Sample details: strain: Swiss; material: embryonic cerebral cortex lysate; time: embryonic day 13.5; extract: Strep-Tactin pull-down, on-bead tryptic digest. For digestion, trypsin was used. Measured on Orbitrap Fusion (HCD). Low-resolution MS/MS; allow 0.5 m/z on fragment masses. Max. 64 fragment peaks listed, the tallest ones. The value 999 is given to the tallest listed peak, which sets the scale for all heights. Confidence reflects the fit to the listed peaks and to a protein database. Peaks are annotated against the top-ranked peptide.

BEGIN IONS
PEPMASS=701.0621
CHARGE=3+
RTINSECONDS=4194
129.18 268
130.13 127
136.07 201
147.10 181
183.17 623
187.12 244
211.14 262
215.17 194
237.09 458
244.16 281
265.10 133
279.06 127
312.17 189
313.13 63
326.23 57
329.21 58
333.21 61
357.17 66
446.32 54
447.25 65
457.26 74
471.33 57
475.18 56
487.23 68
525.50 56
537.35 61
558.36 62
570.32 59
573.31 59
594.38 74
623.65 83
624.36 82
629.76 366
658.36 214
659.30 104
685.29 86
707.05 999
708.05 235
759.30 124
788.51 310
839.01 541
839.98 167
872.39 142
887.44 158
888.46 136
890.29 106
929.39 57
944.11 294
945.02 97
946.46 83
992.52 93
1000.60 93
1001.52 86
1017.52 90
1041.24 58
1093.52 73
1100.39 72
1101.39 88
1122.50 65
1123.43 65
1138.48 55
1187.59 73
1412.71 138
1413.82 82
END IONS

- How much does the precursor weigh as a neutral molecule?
  Applying (m/z − 1.00728) × 3 yields 2100.164 Da.

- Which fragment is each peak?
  {"147.10": "y1", "487.23": "y5", "244.16": "y5++", "946.46": "y9", "1017.52": "y10", "1187.59": "y12", "594.38": "y12++", "658.36": "y13++", "1412.71": "y14", "707.05": "y14++", "788.51": "y15++", "839.01": "y16++", "944.11": "y18++", "629.76": "y18+++", "215.17": "b2", "312.17": "b3", "129.18": "y1-H2O", "357.17": "y4-NH3", "929.39": "y9-NH3", "1000.60": "y10-NH3", "187.12": "a2", "136.07": "immonium Y", "1413.82": "y14 13C"}

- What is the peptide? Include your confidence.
  LTPITYPQGLAMAKEIGAVK 0.99

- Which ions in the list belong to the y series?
  y1, y5, y9, y10, y12, y13, y14, y15, y16 and y18.

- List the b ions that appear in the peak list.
  b2 and b3.

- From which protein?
  Ras-related C3 botulinum toxin substrate 1 (Rac1, P63001), residues 134 to 153.

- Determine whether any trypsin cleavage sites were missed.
  1 missed, following K14.